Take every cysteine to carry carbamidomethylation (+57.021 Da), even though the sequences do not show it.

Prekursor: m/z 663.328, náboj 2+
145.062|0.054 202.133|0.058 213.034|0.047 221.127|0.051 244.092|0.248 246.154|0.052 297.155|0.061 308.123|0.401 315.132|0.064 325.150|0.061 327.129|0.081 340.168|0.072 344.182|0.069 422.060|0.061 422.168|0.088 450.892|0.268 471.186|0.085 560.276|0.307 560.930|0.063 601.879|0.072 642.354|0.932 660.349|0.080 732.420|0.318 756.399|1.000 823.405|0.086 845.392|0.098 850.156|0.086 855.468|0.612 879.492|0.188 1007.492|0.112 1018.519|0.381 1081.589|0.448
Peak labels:
246.154	y2 +AR
642.354	y6
756.399	y7 +N
855.468	y8 +V
1018.519	y9 +Y
145.062	b2 +SG
308.123	b3 +Y
471.186	b4 +Y
Best hit: SGYYVNPEAVAR (0.99)
PTMs: none | Calculated mass: 1324.6412 Da | Share of listed intensity explained: 53% | Backbone bonds with an ion: 6 of 11 | Measured neutral mass: 1324.641 Da

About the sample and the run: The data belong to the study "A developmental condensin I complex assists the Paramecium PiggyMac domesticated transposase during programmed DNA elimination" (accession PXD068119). Species sampled: Paramecium tetraurelia. Peptides were generated by digestion with trypsin. The spectra were recorded on timsTOF Pro 2.